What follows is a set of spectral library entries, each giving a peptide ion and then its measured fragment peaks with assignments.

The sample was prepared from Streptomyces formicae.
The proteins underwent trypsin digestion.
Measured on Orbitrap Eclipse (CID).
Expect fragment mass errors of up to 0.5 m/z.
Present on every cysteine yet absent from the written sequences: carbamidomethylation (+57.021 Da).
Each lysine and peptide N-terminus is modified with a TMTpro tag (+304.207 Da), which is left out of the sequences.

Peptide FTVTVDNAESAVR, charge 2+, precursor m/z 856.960
- {424.31, 15%} "a1"
- {432.25, 16%} "y4"
- {452.24, 27%} "b1"
- {553.30, 19%} "b2"
- {652.40, 15%} "b3"
- {653.40, 14%}
- {746.40, 73%} "y7"
- {747.41, 54%}
- {753.57, 14%} "b4"
- {825.42, 80%}
- {825.88, 13%}
- {830.82, 29%}
- {831.34, 20%}
- {834.78, 18%}
- {835.39, 48%}
- {837.06, 17%}
- {839.41, 27%}
- {839.87, 24%}
- {848.44, 50%} "parent-H2O++"
- {940.93, 18%}
- {961.54, 14%}
- {967.59, 36%} "b6"
- {968.58, 61%}
- {1062.48, 38%}
- {1161.58, 18%}
- {1162.47, 16%}
- {1261.66, 31%} "y12"
- {1262.69, 95%}
- {1281.62, 17%} "b9"
- {1282.64, 35%}
- {1484.84, 19%}
- {1539.77, 23%}
- {1552.79, 23%}
- {1553.77, 91%}
- {1554.76, 29%}
- {1555.72, 21%}
- {1556.83, 100%}
- {1557.77, 56%}
- {1558.76, 64%}
- {1559.81, 47%}
Match probability: 99%

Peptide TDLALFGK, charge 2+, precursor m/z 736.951
- {230.22, 4%}
- {406.18, 3%} "b1"
- {451.35, 8%} "y1"
- {508.35, 38%} "y2"
- {521.35, 42%} "b2"
- {622.35, 4%}
- {634.40, 18%} "b3"
- {655.37, 35%} "y3"
- {656.45, 7%} "y3 iso1"
- {692.31, 3%}
- {702.02, 4%}
- {705.40, 29%} "b4"
- {706.26, 5%} "b4 iso1"
- {710.98, 3%}
- {715.88, 4%}
- {718.82, 3%}
- {719.28, 4%}
- {728.03, 22%} "parent-H2O++"
- {768.50, 23%} "y4"
- {818.53, 33%} "b5"
- {819.53, 4%} "b5 iso1"
- {839.52, 24%} "y5"
- {937.57, 4%} "a6"
- {952.70, 42%} "y6"
- {953.54, 6%} "y6 iso1"
- {965.56, 35%} "b6"
- {1022.58, 9%} "b7"
- {1067.61, 13%} "y7"
- {1168.86, 3%}
- {1243.79, 18%}
- {1299.78, 8%}
- {1300.71, 3%}
- {1311.75, 10%}
- {1312.93, 5%}
- {1315.83, 4%}
- {1316.78, 69%}
- {1317.40, 5%}
- {1317.83, 100%}
- {1318.81, 16%}
- {1345.70, 4%}
Match probability: 99%